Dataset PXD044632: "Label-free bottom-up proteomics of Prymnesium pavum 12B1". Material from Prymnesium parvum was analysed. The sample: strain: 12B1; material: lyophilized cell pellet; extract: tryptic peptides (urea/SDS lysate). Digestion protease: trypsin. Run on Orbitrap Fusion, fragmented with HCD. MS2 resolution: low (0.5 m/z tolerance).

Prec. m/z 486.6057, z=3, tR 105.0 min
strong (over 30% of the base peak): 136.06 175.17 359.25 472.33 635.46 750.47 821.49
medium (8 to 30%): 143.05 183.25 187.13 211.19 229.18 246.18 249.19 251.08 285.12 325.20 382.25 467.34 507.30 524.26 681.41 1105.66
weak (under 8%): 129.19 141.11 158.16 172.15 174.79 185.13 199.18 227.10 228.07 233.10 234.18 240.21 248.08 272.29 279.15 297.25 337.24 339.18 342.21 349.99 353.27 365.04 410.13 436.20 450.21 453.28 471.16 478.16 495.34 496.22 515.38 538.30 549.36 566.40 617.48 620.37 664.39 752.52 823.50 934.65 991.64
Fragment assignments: y3 (359.25); Imm-Y (136.06); y4 (472.33); y1 (175.17); y5 (635.46); y6 (750.47); y7 (821.49); y2 (246.18); a4 (325.20); b2 (143.05); b5 (467.34); b6 (524.26); y2-NH3 (229.18); y10 (1105.66); b6-NH3 (507.30); y3-NH3 (342.21); b3 (240.21); b4 (353.27); y1-NH3 (158.16); y9 (991.64); b7-NH3 (620.37); y5-H2O (617.48); b9 (823.50); y8 (934.65)
Call: AAPLNGLADYIIAR (prob. 0.99)
Molecular formula: C66H108N18O19; Error: -5.9 ppm; Explained intensity: 68%; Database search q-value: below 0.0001; Source protein: Geranylgeranyl diphosphate synthase (AB1Y20_020703, A0AB34JU98); Position in protein: 318-331; Stretches of unproven order: none